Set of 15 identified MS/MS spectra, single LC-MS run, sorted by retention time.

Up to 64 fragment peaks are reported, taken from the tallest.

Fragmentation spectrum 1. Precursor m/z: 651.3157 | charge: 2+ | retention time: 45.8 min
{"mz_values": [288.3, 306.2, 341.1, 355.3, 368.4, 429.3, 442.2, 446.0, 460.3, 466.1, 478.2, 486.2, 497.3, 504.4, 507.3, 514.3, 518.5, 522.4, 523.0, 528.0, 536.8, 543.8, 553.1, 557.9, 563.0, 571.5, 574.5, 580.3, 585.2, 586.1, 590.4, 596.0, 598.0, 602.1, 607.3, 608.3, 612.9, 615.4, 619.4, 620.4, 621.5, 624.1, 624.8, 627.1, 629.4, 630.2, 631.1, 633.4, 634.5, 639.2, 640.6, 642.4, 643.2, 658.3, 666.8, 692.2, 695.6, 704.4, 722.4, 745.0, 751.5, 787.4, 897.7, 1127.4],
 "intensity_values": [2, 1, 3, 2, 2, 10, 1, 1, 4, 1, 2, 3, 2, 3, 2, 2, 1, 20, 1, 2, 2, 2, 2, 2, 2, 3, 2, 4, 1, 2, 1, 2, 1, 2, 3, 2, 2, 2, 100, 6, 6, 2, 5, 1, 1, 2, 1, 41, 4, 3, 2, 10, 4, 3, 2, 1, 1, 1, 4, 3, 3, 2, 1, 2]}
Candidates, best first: {"(tmt)-TEM(ox)DEYIR": "90%"}
Ion assignments:
288.3	y2 +IR
580.3	y4 +EY
486.2	y7²⁺ +EM(ox)D
460.3	b2 +(tmt)-TE
607.3	b3 +M(ox)
722.4	b4 +D
642.4	precursor-H2O²⁺
608.3	b3 isotope

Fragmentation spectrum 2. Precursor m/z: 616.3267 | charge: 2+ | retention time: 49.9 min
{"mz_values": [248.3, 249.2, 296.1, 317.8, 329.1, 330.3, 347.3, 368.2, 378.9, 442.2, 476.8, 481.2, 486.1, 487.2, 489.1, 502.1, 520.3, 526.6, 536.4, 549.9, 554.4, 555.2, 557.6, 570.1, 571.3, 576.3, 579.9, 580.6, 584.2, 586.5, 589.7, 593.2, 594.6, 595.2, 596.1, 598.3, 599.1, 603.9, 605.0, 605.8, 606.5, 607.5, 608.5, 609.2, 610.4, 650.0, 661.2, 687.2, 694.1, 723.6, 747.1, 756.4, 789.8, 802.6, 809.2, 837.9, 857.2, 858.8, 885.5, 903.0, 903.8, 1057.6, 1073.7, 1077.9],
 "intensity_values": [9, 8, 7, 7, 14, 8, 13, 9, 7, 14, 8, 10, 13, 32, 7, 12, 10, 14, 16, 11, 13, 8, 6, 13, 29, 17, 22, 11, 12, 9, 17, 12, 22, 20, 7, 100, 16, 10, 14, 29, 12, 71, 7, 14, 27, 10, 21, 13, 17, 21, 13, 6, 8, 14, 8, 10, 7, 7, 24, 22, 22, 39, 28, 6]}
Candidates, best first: {"(tmt)-VLENAEGDR": "95%"}
Ion assignments:
347.3	y3 +GDR
661.2	y6 +NAE
442.2	b2 +(tmt)-VL
571.3	b3 +E
756.4	b5 +NA
885.5	b6 +E
1057.6	b8 +GD
329.1	b1 or y3-H2O
607.5	precursor-H2O²⁺

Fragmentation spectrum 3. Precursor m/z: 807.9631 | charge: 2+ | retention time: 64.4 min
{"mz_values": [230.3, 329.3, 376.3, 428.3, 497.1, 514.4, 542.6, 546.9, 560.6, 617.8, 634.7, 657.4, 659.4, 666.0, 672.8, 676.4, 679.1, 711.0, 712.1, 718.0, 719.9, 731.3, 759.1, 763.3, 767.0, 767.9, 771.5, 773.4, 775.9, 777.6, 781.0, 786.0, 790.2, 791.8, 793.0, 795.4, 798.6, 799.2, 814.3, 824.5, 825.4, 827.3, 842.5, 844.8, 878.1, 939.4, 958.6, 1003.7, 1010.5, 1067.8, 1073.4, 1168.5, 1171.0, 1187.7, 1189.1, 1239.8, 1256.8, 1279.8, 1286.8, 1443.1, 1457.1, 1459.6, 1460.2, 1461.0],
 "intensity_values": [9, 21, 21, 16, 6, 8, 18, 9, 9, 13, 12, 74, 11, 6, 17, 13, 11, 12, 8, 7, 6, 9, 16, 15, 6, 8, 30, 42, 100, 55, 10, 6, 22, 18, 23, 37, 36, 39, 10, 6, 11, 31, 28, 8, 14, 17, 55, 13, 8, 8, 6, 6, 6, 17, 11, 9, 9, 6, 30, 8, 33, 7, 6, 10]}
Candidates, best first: {"(tmt)-VVNDNTPQAAK(tmt)": "99%"}
Ion assignments:
376.3	y1 +K(tmt)
958.6	y7
1187.7	y9 +ND
1286.8	y10 +V
329.3	b1 +(tmt)-V
428.3	b2 +V
657.4	b4 +ND
771.5	b5 +N
1168.5	b9
514.4	a3
799.2	precursor-H2O²⁺

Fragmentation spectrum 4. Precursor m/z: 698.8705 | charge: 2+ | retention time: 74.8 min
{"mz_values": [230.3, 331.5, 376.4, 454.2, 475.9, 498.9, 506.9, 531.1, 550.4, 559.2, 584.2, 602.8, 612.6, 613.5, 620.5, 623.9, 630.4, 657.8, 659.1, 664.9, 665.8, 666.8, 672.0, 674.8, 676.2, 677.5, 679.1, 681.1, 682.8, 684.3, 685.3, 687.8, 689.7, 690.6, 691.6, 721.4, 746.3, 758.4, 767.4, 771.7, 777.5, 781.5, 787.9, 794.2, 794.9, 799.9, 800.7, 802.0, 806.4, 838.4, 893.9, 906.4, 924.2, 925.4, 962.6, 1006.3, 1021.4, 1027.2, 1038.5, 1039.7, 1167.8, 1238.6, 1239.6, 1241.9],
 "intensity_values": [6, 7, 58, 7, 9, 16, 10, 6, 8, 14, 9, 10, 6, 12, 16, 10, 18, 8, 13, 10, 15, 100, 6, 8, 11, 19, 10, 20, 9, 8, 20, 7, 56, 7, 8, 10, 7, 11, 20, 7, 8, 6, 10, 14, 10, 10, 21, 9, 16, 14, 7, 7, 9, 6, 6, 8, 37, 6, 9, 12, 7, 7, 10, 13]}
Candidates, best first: {"(tmt)-EAEAFEDK(tmt)": "99%"}
Ion assignments:
376.4	y1 +K(tmt)
620.5	y3 +ED
767.4	y4 +F
838.4	y5 +A
1038.5	y7 +AE
559.2	b3 +(tmt)-EAE
630.4	b4 +A
777.5	b5 +F
906.4	b6 +E
1021.4	b7 +D
531.1	a3
689.7	precursor-H2O²⁺

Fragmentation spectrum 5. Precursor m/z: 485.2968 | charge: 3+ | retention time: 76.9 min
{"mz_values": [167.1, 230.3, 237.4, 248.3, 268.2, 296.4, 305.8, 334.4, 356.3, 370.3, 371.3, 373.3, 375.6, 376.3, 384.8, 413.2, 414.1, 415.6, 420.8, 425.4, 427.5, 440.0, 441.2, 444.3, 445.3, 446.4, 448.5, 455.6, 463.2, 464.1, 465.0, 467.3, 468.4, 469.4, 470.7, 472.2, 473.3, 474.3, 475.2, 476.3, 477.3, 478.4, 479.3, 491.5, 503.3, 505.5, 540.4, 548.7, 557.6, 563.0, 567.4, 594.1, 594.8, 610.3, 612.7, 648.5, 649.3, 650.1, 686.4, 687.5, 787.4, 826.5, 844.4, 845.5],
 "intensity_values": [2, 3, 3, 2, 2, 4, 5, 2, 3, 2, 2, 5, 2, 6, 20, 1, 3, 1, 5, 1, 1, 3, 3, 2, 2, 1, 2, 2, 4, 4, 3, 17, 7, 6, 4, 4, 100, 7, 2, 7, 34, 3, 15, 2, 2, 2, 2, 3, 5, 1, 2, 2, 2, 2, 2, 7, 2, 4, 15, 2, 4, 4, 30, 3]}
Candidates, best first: {"(tmt)-TLIETGHPK(tmt)": "99%"}
Ion assignments:
376.3	y1 +K(tmt)
473.3	y2 +P
384.8	y5²⁺ +TGH
444.3	b2 +(tmt)-TL
686.4	b4 +IE
787.4	b5 +T
844.4	b6 +G
479.3	precursor-H2O³⁺
474.3	y2 isotope
687.5	b4 isotope
845.5	b6 isotope

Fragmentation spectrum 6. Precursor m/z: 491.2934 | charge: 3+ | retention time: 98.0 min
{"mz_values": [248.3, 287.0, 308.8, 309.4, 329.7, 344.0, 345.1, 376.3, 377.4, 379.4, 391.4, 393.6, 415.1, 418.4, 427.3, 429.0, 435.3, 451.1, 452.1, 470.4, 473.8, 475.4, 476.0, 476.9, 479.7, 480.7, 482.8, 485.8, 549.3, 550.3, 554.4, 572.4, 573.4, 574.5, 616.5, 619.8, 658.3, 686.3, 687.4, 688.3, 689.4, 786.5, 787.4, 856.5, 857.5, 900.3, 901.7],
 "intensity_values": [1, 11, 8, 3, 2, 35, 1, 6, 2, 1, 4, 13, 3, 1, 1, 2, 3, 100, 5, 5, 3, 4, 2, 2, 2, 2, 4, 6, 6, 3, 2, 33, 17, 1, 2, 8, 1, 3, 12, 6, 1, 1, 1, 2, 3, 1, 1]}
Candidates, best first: {"(tmt)-TFAHVDPVK(tmt)": "99%"}
Ion assignments:
376.3	y1 +K(tmt)
475.4	y2 +V
572.4	y3 +P
287.0	y3²⁺
687.4	y4 +D
786.5	y5 +V
308.8	y6³⁺ +H
549.3	b3 +(tmt)-TFA
686.3	b4 +H
451.1	b6²⁺ +VD
344.0	b4²⁺ or y4²⁺
393.6	b5²⁺ or y5²⁺
377.4	y1 isotope
550.3	b3 isotope
688.3	y4 isotope

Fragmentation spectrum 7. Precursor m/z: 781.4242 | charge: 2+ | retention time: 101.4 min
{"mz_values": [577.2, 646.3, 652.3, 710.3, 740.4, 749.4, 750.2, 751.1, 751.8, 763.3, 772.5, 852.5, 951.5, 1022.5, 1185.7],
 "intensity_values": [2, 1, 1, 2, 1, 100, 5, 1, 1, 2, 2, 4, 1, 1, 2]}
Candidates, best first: {"(tmt)-M(ox)YAVFQSGGK(tmt)": "90%"}
Ion assignments:
577.2	y4
852.5	y6 +FQ
772.5	precursor-H2O²⁺

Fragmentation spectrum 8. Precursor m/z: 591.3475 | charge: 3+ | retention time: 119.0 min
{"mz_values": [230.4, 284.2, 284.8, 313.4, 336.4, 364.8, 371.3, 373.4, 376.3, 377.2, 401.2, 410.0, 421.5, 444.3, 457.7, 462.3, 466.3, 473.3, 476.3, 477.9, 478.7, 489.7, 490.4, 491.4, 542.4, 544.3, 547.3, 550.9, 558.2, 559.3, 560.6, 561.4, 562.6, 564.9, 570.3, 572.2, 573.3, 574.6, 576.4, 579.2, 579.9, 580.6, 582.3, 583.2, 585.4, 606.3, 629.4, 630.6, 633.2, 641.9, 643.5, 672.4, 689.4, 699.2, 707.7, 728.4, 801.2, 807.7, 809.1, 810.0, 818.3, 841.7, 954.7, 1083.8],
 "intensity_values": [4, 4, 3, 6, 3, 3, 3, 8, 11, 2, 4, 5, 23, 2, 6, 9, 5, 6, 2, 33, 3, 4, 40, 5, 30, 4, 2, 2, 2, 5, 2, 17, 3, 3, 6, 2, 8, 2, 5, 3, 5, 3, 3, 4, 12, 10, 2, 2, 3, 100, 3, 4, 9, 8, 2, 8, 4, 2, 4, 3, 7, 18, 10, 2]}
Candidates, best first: {"(tmt)-AEAQVIIEQANK(tmt)": "99%"}
Ion assignments:
376.3	y1 +K(tmt)
490.4	y2 +N
561.4	y3 +A
689.4	y4 +Q
466.3	y6²⁺ +IE
629.4	b4
728.4	b5 +V
841.7	b6 +I
421.5	b6²⁺
954.7	b7 +I
477.9	b7²⁺
1083.8	b8 +E
542.4	b8²⁺
606.3	b9²⁺ +Q
641.9	b10²⁺ +A
699.2	b11²⁺ +N
585.4	precursor-H2O³⁺
377.2	y1 isotope
491.4	y2 isotope
562.6	y3 isotope

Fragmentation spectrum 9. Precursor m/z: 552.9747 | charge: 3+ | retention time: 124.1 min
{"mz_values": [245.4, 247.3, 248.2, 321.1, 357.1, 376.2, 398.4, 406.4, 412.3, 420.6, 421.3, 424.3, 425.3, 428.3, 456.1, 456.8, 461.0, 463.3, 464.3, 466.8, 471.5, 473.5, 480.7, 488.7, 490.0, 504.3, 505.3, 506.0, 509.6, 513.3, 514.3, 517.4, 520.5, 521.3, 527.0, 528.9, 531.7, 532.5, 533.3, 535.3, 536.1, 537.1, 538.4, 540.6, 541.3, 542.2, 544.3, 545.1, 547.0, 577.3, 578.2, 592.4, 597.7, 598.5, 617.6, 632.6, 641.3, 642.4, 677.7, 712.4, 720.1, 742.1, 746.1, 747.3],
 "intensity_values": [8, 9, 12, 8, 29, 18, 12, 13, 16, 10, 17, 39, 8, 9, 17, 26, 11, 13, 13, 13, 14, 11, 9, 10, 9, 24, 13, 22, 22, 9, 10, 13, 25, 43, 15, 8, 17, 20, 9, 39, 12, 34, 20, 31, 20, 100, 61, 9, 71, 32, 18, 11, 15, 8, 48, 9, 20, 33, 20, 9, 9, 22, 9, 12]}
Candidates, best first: {"(tmt)-IVAQAQAEIEAER": "99%"}
Ion assignments:
504.3	y4
617.6	y5 +I
473.5	y8²⁺ +QAE
513.3	b3 +(tmt)-IVA
641.3	b4 +Q
321.1	b4²⁺
712.4	b5 +A
521.3	b8²⁺ +QAE
577.3	b9²⁺ +I
677.7	b11²⁺ +EA
742.1	b12²⁺ +E
424.3	b2-H2O
547.0	precursor-H2O³⁺
425.3	b2-H2O isotope

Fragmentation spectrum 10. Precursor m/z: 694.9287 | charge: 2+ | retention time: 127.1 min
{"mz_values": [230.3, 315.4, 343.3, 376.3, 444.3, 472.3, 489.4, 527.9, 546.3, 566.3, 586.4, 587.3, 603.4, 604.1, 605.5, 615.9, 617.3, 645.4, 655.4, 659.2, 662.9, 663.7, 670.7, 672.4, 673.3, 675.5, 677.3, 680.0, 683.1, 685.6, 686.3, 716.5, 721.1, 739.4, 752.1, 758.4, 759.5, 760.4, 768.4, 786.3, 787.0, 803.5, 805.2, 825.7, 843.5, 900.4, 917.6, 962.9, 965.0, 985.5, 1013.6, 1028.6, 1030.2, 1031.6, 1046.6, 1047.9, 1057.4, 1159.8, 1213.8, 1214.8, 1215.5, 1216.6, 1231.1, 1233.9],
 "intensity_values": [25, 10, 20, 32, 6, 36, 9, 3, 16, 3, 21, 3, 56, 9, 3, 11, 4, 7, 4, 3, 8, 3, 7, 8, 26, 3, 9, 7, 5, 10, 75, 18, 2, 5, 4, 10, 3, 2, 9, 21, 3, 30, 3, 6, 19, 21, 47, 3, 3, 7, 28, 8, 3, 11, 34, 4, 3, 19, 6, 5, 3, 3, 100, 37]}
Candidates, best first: {"(tmt)-LENSLGGIK(tmt)": "99%"}
Ion assignments:
376.3	y1 +K(tmt)
489.4	y2 +I
546.3	y3 +G
603.4	y4 +G
716.5	y5 +L
803.5	y6 +S
917.6	y7 +N
1046.6	y8 +E
343.3	b1 +(tmt)-L
472.3	b2 +E
586.4	b3 +N
673.3	b4 +S
843.5	b6 +LG
900.4	b7 +G
1013.6	b8 +I
1028.6	y8-H2O
655.4	b4-H2O
768.4	b5-H2O
315.4	a1
444.3	a2
645.4	a4
758.4	a5
686.3	precursor-H2O²⁺
587.3	b3 isotope

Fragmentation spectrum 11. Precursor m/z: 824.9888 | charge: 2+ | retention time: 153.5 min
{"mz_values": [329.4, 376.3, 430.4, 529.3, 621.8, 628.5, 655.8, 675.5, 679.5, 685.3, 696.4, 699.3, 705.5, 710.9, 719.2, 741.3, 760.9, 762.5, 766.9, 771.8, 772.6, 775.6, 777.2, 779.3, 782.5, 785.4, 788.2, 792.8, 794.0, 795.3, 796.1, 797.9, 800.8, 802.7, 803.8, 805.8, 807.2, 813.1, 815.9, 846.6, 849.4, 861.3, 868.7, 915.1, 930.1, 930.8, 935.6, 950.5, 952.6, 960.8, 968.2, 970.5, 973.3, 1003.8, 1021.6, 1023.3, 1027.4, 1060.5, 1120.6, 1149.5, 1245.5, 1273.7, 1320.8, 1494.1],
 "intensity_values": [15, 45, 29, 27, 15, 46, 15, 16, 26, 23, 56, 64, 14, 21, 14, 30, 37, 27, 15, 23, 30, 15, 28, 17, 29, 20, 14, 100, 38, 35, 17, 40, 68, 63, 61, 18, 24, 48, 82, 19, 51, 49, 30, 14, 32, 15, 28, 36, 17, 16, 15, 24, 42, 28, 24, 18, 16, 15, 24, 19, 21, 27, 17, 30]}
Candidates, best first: {"(tmt)-VTVVATGIGMDK(tmt)": "99%"}
Ion assignments:
376.3	y1 +K(tmt)
679.5	y4 +GMD
849.4	y6 +GI
950.5	y7 +T
1021.6	y8 +A
1120.6	y9 +V
1320.8	y11 +TV
329.4	b1 +(tmt)-V
430.4	b2 +T
529.3	b3 +V
628.5	b4 +V
699.3	b5 +A
800.8	b6 +T
970.5	b8 +GI
1273.7	b11 +GMD
782.5	b6-H2O
952.6	b8-H2O
815.9	precursor-H2O²⁺

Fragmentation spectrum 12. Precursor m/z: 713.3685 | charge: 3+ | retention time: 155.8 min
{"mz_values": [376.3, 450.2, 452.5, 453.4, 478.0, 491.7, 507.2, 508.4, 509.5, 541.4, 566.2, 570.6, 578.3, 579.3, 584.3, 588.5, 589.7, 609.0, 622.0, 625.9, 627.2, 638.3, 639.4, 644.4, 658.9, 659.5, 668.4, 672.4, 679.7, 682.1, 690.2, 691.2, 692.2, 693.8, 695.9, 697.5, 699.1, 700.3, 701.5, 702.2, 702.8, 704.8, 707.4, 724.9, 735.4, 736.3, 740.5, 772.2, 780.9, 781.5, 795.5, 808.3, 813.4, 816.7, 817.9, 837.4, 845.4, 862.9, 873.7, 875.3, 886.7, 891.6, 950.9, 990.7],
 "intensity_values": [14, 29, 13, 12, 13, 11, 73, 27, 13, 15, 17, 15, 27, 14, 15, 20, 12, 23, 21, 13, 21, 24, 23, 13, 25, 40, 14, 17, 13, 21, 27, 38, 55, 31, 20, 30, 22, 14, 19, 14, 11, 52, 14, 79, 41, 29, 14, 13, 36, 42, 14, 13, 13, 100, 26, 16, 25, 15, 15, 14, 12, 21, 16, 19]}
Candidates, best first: {"(tmt)-VFMQPASEGTGIIAGGAM(ox)R": "90%"}
Ion assignments:
450.2	y4
507.2	y5 +G
578.3	y6 +A
691.2	y7 +I
735.4	b4
780.9	b13²⁺
816.7	b14²⁺ +A
508.4	y5 isotope
579.3	y6 isotope

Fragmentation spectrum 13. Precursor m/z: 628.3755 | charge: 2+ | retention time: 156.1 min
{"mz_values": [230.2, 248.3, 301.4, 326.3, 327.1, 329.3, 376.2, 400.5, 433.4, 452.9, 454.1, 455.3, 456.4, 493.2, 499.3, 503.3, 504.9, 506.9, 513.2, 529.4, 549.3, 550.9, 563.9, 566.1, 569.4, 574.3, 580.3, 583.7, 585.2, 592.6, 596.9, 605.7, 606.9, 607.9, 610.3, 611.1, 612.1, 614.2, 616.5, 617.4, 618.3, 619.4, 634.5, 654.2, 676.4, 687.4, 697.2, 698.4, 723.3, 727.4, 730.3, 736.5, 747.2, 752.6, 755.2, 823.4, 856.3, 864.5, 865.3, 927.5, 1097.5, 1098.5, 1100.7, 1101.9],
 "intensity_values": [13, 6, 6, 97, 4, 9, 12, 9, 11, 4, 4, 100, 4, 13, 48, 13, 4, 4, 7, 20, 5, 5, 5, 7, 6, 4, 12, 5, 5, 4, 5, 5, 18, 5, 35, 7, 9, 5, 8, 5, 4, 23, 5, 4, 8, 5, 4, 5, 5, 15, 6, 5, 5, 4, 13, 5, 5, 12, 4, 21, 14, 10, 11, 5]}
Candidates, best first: {"(tmt)-VAEFFGK(tmt)": "99%"}
Ion assignments:
376.2	y1 +K(tmt)
433.4	y2 +G
580.3	y3 +F
727.4	y4 +F
927.5	y6 +AE
329.3	b1 +(tmt)-V
400.5	b2 +A
529.4	b3 +E
676.4	b4 +F
823.4	b5 +F
455.3	y6-H2O²⁺
301.4	a1
619.4	precursor-H2O²⁺

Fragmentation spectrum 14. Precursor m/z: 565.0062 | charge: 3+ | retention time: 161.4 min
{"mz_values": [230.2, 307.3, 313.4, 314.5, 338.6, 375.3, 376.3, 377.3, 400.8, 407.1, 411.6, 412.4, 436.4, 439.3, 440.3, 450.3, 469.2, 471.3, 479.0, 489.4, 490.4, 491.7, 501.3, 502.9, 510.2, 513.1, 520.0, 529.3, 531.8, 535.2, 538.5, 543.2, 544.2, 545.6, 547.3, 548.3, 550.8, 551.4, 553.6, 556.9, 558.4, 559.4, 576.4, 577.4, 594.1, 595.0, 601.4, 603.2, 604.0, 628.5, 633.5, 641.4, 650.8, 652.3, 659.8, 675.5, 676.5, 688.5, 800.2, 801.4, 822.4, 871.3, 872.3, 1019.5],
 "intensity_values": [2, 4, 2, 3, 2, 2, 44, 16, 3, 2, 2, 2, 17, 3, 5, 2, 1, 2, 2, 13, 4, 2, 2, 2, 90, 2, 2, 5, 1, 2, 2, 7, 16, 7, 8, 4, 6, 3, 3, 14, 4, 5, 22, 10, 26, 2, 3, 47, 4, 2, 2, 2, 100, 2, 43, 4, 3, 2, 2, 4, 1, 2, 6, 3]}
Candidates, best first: {"(tmt)-GQNTGIAFVSLK(tmt)": "90%"}
Ion assignments:
376.3	y1 +K(tmt)
489.4	y2 +L
576.4	y3 +S
675.5	y4 +V
529.3	b3 +(tmt)-GQN
400.8	b6²⁺ +TGI
436.4	b7²⁺ +A
510.2	b8²⁺ +F
603.2	b10²⁺ +VS
659.8	b11²⁺ +L
558.4	y3-H2O
594.1	b10-H2O²⁺
377.3	y1 isotope
490.4	y2 isotope
577.4	y3 isotope

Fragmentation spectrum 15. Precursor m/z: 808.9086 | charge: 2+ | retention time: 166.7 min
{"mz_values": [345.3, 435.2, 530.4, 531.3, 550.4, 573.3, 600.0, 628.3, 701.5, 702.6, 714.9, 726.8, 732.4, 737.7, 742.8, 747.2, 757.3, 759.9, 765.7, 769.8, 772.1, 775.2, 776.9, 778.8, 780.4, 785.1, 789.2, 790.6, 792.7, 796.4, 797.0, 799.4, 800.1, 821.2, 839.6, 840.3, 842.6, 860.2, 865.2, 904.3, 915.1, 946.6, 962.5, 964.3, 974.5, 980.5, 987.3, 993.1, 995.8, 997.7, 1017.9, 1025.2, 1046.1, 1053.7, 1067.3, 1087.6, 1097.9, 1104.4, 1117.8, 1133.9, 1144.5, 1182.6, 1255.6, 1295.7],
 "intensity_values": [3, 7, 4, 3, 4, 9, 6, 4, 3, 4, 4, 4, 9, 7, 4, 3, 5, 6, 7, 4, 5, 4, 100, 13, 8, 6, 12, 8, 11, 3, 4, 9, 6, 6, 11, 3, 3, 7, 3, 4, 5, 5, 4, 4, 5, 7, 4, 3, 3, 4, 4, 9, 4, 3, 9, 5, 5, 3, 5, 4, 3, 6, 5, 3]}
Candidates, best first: {"(tmt)-DQGPPDLDDIFR": "99%"}
Ion assignments:
435.2	y3 +IFR
550.4	y4 +D
778.8	y6 +LD
1087.6	y9 +PPD
345.3	b1 +(tmt)-D
530.4	b3 +QG
839.6	b6 +PPD
1067.3	b8 +LD
1182.6	b9 +D
1295.7	b10 +I
1255.6	y11-NH3

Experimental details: Digest: trypsin. Spectra from Orbitrap Fusion Lumos, fragmentation method CID. Fragment m/z values are accurate only to about 0.5.